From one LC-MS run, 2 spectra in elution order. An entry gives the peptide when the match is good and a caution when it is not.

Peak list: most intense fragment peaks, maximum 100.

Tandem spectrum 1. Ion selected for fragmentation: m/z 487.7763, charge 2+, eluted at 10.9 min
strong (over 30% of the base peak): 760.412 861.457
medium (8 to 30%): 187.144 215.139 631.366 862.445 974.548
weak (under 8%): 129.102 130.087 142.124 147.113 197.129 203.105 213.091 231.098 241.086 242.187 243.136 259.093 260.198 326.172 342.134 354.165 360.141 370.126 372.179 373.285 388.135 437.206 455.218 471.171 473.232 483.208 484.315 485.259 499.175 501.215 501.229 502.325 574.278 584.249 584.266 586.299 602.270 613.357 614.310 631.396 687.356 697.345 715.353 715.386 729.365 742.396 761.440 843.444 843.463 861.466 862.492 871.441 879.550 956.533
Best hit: ITEEELLK, 0.98
Elemental formula: C43H75N9O16
Assignments: y(1) (147.113), y(2) (260.198), y(3) (373.285), y(4) (502.325), y(5) (631.366), y(6) (760.412), y(7) (861.457), b(2) (215.139), b(4) (473.232), b(5) (602.270), b(6) (715.353), y(1)-H2O (129.102), y(1)-NH3 (130.087), y(2)-H2O (242.187), y(4)-H2O (484.315), y(5)-H2O (613.357), y(6)-H2O (742.396), y(7)-H2O (843.444), b(2)-H2O (197.129), b(3)-H2O (326.172), b(4)-H2O (455.218), b(5)-H2O (584.249), b(6)-H2O (697.345), a(2) (187.144), a(5) (574.278), a(6) (687.356), parent (974.548), internal TE-CO (203.105), internal TE (231.098), internal EL (243.136), internal EE (259.093), internal EEL-H2O (354.165), internal TEE (360.141), internal EEE-H2O (370.126), internal EEL (372.179), internal EEE (388.135), internal EELL (485.259)

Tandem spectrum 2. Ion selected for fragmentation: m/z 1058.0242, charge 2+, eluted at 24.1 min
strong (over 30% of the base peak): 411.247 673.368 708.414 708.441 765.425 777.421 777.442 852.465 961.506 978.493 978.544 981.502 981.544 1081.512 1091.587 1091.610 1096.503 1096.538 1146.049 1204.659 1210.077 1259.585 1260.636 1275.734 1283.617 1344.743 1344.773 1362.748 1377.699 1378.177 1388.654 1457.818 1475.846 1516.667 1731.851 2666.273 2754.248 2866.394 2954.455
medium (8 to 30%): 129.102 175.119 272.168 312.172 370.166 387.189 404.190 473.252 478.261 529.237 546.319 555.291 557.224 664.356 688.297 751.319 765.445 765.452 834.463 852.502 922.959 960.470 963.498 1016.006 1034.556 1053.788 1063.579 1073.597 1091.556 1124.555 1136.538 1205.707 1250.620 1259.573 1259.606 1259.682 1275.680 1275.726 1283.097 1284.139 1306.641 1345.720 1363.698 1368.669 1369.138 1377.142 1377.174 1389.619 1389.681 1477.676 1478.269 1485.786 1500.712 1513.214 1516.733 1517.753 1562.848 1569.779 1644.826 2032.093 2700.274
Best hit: no confident match

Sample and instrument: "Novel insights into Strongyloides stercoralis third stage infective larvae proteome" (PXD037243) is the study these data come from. organism=Strongyloides stercoralis. 10,000 iL3 lysed in RapiGest/TEAB with sonication; reduced (TCEP), alkylated (iodoacetamide), trypsin-digested, C18 cleanup. Micro-LC (Halo C18) and nano-LC (PepMap C18) with TripleTOF 5600+ DDA; searched with ProteinPilot/Mascot against S. stercoralis UniProt. Conditions of this sample: material: infective third-stage larvae (iL3); time: 3 days agar plate culture; extract: RapiGest SF in TEAB lysate, tryptic digest. Peptides were produced with trypsin as the protease. Acquisition instrument: TripleTOF 5600.